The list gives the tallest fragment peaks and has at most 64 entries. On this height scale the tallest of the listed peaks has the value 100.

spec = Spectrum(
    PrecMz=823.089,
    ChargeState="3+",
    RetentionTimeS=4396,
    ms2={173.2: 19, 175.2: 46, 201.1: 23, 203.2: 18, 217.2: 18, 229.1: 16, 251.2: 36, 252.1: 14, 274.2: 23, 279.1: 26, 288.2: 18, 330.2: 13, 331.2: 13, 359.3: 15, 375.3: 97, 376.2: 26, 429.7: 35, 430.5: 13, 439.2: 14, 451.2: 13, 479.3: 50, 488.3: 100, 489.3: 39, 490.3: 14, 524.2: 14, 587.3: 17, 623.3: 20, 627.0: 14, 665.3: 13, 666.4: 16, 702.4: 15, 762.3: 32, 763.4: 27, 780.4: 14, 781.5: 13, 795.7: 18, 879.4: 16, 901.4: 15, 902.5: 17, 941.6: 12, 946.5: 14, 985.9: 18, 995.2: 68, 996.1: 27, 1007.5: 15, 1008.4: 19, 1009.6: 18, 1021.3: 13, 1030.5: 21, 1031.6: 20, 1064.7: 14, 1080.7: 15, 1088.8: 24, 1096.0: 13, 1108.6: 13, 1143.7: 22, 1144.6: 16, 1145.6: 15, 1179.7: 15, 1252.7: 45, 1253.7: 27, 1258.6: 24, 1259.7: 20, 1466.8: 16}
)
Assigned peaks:
175.2 y1 +R
274.2 y2 +V
375.3 y3 +T
488.3 y4 +I
587.3 y5 +V
702.4 y6 +D
429.7 y7++ +R
1009.6 y8 +C[Trioxidation]
946.5 y16++
995.2 y17++ +P
229.1 b2 +DI
479.3 b4 +LH
901.4 b8
1030.5 b9 +E
1143.7 b10 +L
1258.6 b11 +D
1088.8 b19-H2O++
201.1 a2
451.2 b8++ or a4
376.2 y3 isotope
489.3 y4 isotope
1144.6 b10 isotope
1259.7 b11 isotope
Candidate: DILHPPEVELDVTC[Trioxidation]RDVITVR
Confidence in the match: 0.85
Competing matches: other 0.15
Modified residues: trioxidation on C14
Elemental formula: C105H175N29O37S
Share of listed intensity explained: 50%
Source protein: Titin (TTN, Q8WZ42)
Organism: Homo sapiens
Measured neutral mass: 2466.245 Da

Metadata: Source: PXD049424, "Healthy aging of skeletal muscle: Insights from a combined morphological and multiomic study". The analysed material came from Homo sapiens. The sample: material: skeletal muscle biopsy; clinical group: healthy (no neuromuscular disorder); extract: whole tissue protein lysate, tryptic digest. Proteolytic enzyme: trypsin. Acquisition: HCD on Orbitrap Fusion Lumos. The fragment scans are low resolution (about ±0.5 m/z).